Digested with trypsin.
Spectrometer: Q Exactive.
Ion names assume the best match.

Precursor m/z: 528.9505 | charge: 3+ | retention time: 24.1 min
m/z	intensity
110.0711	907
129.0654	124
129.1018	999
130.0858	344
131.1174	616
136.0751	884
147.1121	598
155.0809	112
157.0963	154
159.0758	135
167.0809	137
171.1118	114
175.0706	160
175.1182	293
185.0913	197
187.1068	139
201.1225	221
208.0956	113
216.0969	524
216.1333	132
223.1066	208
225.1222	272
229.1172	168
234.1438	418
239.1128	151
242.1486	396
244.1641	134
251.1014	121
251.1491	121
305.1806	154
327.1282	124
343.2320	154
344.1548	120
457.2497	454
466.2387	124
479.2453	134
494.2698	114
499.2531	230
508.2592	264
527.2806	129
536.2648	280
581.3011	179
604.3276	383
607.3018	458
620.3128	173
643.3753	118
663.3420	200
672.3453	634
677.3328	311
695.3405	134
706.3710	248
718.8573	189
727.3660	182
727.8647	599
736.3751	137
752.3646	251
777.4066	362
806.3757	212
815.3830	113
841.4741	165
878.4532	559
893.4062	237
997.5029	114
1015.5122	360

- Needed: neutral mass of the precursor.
  1583.830 Da; that is (m/z − 1.00728) times 3.

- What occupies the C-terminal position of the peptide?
  K, lysine.

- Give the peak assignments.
  110.0711	imm H
129.0654	internal AG
129.1018	y1-H2O
130.0858	y1-NH3
147.1121	y1
159.0758	internal SA
171.1118	internal AV
175.0706	internal SS
216.0969	internal QS
216.1333	y2-H2O
225.1222	b2-NH3
234.1438	y2
239.1128	internal HT
242.1486	b2
251.1491	internal IH
305.1806	y3
344.1548	internal QSQ
466.2387	internal SQIH
479.2453	y5
499.2531	y11-H2O(2+)
508.2592	y11(2+)
536.2648	y6
607.3018	y7
620.3128	y13-NH3(2+)
663.3420	y14-H2O(2+)
672.3453	y14(2+)
706.3710	y8
727.3660	y15-H2O(2+)
727.8647	y15-NH3(2+)
736.3751	y15(2+)
777.4066	y9
878.4532	y10
997.5029	y11-H2O
1015.5122	y11

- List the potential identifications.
  * IQSQIHTAVAGSSASK | confident

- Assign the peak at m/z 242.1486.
  m/z 242.1486 is labelled b2, which refers to the first 2 residues (IQ), charge 1+.

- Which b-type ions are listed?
  b2.